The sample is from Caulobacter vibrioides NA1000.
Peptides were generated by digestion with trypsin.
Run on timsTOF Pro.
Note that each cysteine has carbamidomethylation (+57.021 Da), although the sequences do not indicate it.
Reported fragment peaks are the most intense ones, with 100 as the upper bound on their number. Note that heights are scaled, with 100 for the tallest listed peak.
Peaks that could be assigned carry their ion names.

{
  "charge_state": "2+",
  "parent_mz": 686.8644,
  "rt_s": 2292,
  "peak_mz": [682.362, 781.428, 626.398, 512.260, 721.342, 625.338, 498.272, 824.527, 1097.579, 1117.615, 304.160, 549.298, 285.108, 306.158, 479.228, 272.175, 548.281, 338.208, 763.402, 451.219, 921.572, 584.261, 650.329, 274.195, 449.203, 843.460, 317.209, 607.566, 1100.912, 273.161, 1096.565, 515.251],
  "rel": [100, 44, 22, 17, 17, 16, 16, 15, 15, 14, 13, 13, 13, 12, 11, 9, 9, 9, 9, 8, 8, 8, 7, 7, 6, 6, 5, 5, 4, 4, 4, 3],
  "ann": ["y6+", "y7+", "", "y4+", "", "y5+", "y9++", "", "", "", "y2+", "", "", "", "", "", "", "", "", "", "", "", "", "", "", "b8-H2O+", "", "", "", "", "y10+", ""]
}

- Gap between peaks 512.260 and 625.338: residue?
  Here the gap is 113.078, a match for leucine or isoleucine (L/I) with its residue mass of 113.084.

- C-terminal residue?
  The residue is arginine (R).

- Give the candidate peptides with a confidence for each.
  #1 YLTDVVGLAHER, 0.99

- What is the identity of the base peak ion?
  mz=682.362; ion=y6+; description=the last 6 residues (GLAHER), charge 1+

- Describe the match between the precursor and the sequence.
  The calculated value is m/z 686.8646, and the resulting error is -0.3 ppm.

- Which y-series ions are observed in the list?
  y2, y4, y5, y6, y7, y9 and y10.

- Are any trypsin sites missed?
  It has none.